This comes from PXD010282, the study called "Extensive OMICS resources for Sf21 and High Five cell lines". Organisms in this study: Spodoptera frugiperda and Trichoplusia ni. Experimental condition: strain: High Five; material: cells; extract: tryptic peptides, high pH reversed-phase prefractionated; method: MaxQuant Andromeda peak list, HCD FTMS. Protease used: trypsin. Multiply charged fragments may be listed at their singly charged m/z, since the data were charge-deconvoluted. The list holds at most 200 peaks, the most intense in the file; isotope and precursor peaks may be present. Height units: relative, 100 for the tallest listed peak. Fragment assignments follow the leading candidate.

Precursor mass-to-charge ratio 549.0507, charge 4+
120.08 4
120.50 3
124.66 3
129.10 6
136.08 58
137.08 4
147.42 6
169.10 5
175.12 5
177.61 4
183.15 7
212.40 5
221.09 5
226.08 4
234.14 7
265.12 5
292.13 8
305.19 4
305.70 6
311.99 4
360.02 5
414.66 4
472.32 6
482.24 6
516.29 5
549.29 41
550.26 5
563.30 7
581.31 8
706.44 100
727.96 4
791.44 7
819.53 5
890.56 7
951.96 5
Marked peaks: y(1) at 175.12 | y(4) at 472.32 | y(5)++ at 305.19 | y(6) at 706.44 | y(7) at 819.53 | y(8) at 890.56 | b(5) at 482.24 | b(6) at 581.31 | b(8) at 791.44 | b(6)-H2O at 563.30 | a(2) at 129.10 | internal-GY at 221.09 | internal-GYA at 292.13 | Y immonium at 136.08 | Y immonium iso1 at 137.08
Likeliest peptide: GVSHTVPIYEGYALPHAILR
Confidence: fairly confident
Modified residues: none | Molecular formula: C102H157N27O27 | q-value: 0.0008 | Observed mass: 2192.174 Da | Order not fixed by the main ion series: G1-T5, P7-I8, Y9-Y12, A17-L19